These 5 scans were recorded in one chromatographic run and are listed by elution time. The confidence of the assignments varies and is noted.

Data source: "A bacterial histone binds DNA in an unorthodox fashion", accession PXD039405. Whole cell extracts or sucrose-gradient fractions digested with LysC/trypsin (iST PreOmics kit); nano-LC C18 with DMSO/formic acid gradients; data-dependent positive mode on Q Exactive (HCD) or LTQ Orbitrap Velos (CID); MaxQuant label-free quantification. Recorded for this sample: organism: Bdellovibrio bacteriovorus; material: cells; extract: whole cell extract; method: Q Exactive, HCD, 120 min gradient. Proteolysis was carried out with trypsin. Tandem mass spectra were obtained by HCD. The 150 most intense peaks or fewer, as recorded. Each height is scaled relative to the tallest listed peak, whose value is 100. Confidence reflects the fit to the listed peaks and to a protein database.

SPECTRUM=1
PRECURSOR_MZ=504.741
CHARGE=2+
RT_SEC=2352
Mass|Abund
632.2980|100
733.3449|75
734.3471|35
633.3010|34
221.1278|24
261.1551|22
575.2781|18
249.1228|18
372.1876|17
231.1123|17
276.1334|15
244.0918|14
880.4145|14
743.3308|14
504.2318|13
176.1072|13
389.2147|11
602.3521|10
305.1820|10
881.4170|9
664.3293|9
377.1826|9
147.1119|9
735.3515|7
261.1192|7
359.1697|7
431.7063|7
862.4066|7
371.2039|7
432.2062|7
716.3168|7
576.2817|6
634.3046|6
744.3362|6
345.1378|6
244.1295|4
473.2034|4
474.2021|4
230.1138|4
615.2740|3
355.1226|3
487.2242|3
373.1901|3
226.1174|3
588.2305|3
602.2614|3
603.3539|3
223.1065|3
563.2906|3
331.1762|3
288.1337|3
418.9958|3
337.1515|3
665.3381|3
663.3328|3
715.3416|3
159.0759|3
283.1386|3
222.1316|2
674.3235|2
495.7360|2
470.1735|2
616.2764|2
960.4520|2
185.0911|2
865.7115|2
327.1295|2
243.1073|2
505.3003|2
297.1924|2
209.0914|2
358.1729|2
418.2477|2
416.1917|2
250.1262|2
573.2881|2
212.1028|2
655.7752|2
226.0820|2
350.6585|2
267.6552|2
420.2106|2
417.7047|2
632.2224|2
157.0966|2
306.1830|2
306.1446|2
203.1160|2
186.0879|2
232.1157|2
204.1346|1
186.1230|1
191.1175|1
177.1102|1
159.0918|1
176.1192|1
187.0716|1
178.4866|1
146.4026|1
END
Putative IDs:
* GAFTGADQNK | 99%
Modified residues: none
Share of listed intensity explained: 76%
Order not fixed by the main ion series: G1-A2, A6-D7
Fragment matches: y1 147.1119 | int. TG 159.0759 | int. AD 187.0716 | int. TGA-H2O 212.1028 | int. FT-CO 221.1278 | int. FT-CO 13C 222.1316 | int. TGA 230.1138 | int. FT-H2O 231.1123 | int. FT-H2O 13C 232.1157 | int. QN 243.1073 | int. DQ 244.0918 | y2-NH3 244.1295 | int. FT 249.1228 | int. FT 13C 250.1262 | y2 261.1551 | b3 276.1334 | int. FTG-H2O 288.1337 | int. FTG 306.1446 | int. TGAD 345.1378 | y7-H2O^2 358.1729 | b4-H2O 359.1697 | y3-H2O 371.2039 | y3-NH3 372.1876 | y3-NH3 13C 373.1901 | b4 377.1826 | y3 389.2147 | b5-H2O 416.1917 | y8-H2O^2 431.7063 | y8-H2O^2 13C 432.2062 | b6-H2O 487.2242 | prec-H2O^2 495.7360 | y5 575.2781 | y5 13C 576.2817 | b7-H2O 602.2614 | y6-NH3 615.2740 | y6-NH3 13C 616.2764 | y6 632.2980 | y6 13C 633.3010 | y6 13C2 634.3046 | y7-H2O 715.3416 | y7-NH3 716.3168 | y7 733.3449 | y7 13C 734.3471 | y7 13C2 735.3515 | y8-H2O 862.4066 | y8 880.4145 | y8 13C 881.4170

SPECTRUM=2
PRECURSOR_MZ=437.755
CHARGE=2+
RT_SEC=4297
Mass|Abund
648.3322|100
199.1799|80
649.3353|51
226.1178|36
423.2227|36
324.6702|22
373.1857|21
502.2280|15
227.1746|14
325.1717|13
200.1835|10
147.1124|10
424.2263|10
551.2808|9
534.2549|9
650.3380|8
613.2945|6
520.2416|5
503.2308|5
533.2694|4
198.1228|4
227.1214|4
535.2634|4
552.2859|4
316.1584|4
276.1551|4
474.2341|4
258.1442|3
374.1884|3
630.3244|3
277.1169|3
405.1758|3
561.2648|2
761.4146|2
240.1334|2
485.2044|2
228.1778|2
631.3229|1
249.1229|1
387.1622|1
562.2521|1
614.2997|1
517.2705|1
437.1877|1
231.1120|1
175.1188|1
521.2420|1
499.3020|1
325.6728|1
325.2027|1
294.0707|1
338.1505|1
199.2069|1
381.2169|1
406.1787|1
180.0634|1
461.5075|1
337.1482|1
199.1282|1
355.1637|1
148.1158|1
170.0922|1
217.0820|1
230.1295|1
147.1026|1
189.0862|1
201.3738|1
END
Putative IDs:
* IIPQFEK | 99%
Modified residues: none
Share of listed intensity explained: 93%
Order not fixed by the main ion series: none
Fragment matches: y1 147.1124 | y1 13C 148.1158 | int. PQ-CO 198.1228 | int. PQ-CO 13C 199.1282 | a2 199.1799 | a2 13C 200.1835 | int. PQ 226.1178 | int. PQ 13C 227.1214 | b2 227.1746 | b2 13C 228.1778 | int. FE-CO 249.1229 | y2-H2O 258.1442 | y2 276.1551 | int. FE 277.1169 | y5-NH3^2 316.1584 | y5^2 324.6702 | y5^2 13C 325.1717 | y5^2 13C2 325.6728 | int. PQF 373.1857 | int. PQF 13C 374.1884 | int. QFE-H2O 387.1622 | int. QFE 405.1758 | int. QFE 13C 406.1787 | y3 423.2227 | y3 13C 424.2263 | int. PQFE 502.2280 | int. PQFE 13C 503.2308 | y4-H2O 533.2694 | y4-NH3 534.2549 | y4-NH3 13C 535.2634 | y4 551.2808 | y4 13C 552.2859 | y5-H2O 630.3244 | y5-H2O 13C 631.3229 | y5 648.3322 | y5 13C 649.3353 | y5 13C2 650.3380 | y6 761.4146

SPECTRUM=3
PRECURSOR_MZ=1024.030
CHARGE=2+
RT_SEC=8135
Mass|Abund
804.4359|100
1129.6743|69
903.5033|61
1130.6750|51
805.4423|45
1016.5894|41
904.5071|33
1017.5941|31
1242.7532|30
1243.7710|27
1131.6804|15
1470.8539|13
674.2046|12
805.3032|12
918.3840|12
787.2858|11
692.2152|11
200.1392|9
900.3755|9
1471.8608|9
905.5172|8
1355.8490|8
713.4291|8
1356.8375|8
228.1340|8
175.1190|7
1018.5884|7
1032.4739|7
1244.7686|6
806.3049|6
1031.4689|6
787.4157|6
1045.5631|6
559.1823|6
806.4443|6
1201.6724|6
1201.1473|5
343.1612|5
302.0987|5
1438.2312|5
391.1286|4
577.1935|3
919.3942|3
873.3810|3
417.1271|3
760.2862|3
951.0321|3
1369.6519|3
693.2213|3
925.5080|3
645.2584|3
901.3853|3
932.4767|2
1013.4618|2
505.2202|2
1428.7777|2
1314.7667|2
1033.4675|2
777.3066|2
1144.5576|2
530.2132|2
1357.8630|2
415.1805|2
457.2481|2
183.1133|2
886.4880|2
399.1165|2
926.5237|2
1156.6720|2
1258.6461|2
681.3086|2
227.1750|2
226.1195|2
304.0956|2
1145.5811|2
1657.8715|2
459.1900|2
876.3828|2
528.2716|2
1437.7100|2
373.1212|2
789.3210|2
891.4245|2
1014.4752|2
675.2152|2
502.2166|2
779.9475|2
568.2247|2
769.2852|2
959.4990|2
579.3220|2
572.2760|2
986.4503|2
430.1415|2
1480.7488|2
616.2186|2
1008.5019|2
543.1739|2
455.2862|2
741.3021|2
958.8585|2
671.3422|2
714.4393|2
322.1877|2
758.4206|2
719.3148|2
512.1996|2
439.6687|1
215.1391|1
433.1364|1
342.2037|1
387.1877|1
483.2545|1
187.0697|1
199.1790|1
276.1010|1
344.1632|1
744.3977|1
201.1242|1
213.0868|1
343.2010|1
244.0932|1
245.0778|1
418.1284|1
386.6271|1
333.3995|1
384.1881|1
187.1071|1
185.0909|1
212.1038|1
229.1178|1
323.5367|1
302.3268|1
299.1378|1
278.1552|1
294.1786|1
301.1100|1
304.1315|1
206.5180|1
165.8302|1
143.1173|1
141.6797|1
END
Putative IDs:
* SGMDGEDLILIVPQGTVFR | 99%
Modified residues: none
Share of listed intensity explained: 77%
Order not fixed by the main ion series: S1-M3, G5-E6, P13-Q14, G15-V17
Fragment matches: y1 175.1190 | int. TV-H2O 183.1133 | int. GE 187.0697 | int. LI-CO 199.1790 | int. TV 201.1242 | int. PQ 226.1195 | int. LI 227.1750 | int. DL 229.1178 | int. ED 245.0778 | b3 276.1010 | int. DGE 302.0987 | int. GMD 304.0956 | y2 322.1877 | int. DLI 342.2037 | b4-H2O 373.1212 | int. PQGT 384.1881 | b4 391.1286 | int. GEDL 415.1805 | int. DGED 417.1271 | int. DGED 13C 418.1284 | b5-H2O 430.1415 | int. MDGE 433.1364 | int. DLIL 455.2862 | int. PQGTV 483.2545 | b6-H2O 559.1823 | b6 577.1935 | y5 579.3220 | b7-H2O 674.2046 | b7 692.2152 | b7 13C 693.2213 | a8 777.3066 | b8-H2O 787.2858 | y7-NH3 787.4157 | y7 804.4359 | b8 805.3032 | y7 13C 805.4423 | b8 13C 806.3049 | y7 13C2 806.4443 | y16^2 886.4880 | b9-H2O 900.3755 | b9-H2O 13C 901.3853 | y8 903.5033 | y8 13C 904.5071 | y8 13C2 905.5172 | b9 918.3840 | b9 13C 919.3942 | b10-H2O 1013.4618 | y9 1016.5894 | y9 13C 1017.5941 | y9 13C2 1018.5884 | b10 1031.4689 | b10 13C 1032.4739 | y10 1129.6743 | y10 13C 1130.6750 | y10 13C2 1131.6804 | b11 1144.5576 | y11 1242.7532 | y12 1355.8490 | y13 1470.8539 | y13 13C 1471.8608

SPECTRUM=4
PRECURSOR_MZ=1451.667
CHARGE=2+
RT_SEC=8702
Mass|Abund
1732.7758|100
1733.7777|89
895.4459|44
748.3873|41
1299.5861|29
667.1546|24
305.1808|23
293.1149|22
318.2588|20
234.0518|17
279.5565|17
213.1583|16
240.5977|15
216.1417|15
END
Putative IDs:
* VLEEYYEMISETEDYIFSENISAK | 60%
Fragment matches: b2 213.1583 | y3 305.1808 | y7 748.3873 | y8 895.4459 | y15 1732.7758 | y15 13C 1733.7777

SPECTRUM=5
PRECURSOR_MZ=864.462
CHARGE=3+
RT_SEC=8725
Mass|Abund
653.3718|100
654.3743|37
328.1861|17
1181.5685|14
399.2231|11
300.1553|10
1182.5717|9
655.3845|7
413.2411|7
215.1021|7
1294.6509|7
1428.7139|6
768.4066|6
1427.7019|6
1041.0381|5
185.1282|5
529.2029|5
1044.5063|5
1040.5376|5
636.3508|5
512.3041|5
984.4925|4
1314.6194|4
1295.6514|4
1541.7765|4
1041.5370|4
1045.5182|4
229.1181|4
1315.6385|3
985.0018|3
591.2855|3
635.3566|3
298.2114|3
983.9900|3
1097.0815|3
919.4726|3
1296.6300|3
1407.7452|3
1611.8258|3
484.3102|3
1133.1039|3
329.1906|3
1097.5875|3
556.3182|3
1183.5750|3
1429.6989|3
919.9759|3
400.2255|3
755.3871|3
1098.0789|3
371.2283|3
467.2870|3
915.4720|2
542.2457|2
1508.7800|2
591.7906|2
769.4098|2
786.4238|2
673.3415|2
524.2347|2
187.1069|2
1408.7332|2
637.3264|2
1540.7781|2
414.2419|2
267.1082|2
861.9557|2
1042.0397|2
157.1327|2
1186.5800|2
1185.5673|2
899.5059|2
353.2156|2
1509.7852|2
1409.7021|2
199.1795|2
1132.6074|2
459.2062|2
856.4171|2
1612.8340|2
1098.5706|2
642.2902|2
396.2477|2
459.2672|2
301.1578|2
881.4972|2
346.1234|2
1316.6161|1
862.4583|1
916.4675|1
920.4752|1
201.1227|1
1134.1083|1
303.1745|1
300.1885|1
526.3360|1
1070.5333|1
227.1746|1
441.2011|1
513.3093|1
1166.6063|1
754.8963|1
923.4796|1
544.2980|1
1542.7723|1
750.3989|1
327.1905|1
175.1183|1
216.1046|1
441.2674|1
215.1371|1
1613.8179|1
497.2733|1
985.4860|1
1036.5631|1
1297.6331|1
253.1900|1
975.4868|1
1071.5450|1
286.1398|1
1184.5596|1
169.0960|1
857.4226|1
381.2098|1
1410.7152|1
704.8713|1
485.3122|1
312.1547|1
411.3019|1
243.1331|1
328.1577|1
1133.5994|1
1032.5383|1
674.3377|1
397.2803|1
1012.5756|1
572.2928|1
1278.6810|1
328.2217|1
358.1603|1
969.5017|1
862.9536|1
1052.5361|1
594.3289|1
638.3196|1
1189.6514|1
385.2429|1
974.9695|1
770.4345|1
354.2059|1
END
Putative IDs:
* VDLALLEDTLTLIHEFDPPGVGAR | 99%
Modified residues: none
Share of listed intensity explained: 77%
Order not fixed by the main ion series: V1-D2, T9-L10, G20-V21, G22-A23
Fragment matches: int. LA-CO 157.1327 | y1 175.1183 | int. LA 185.1282 | a2 187.1069 | int. LL-CO 199.1795 | int. DL-CO 201.1227 | b2 215.1021 | int. TL 215.1371 | b2 13C 216.1046 | int. LL 227.1746 | int. DL 229.1181 | int. LE 243.1331 | int. HE 267.1082 | int. LAL 298.2114 | int. DLA 300.1553 | a3 300.1885 | int. DLA 13C 301.1578 | y3 303.1745 | y7^2 327.1905 | b3 328.1861 | int. LTL 328.2217 | b3 13C 329.1906 | int. EDT 346.1234 | int. LED 358.1603 | a4 371.2283 | b4-H2O 381.2098 | b4 399.2231 | b4 13C 400.2255 | int. DLAL 413.2411 | int. DLAL 13C 414.2419 | int. LEDT 459.2062 | y5 459.2672 | a5 484.3102 | a5 13C 485.3122 | b5 512.3041 | b5 13C 513.3093 | int. HEFD 529.2029 | y6 556.3182 | y11^2 591.2855 | y11^2 13C 591.7906 | y7-NH3 636.3508 | y7 653.3718 | y7 13C 654.3743 | y14^2 754.8963 | y8 768.4066 | y8 13C 769.4098 | y16^2 861.9557 | y16^2 13C 862.4583 | y16^2 13C2 862.9536 | y9 915.4720 | y9 13C 916.4675 | y17^2 919.4726 | y17^2 13C 919.9759 | y17^2 13C2 920.4752 | y18-NH3^2 975.4868 | y18^2 983.9900 | y18^2 13C 984.4925 | y18^2 13C2 985.0018 | y19^2 1040.5376 | y19^2 13C 1041.0381 | y19^2 13C2 1041.5370 | y19^2 13C3 1042.0397 | y10 1044.5063 | y10 13C 1045.5182 | y20^2 1097.0815 | y20^2 13C 1097.5875 | y21^2 1132.6074 | y21^2 13C 1133.1039 | y21^2 13C2 1133.5994 | y21^2 13C3 1134.1083 | y11 1181.5685 | y11 13C 1182.5717 | y11 13C2 1183.5750 | y12 1294.6509 | y12 13C 1295.6514 | y13 1407.7452 | y14 1508.7800 | y14 13C 1509.7852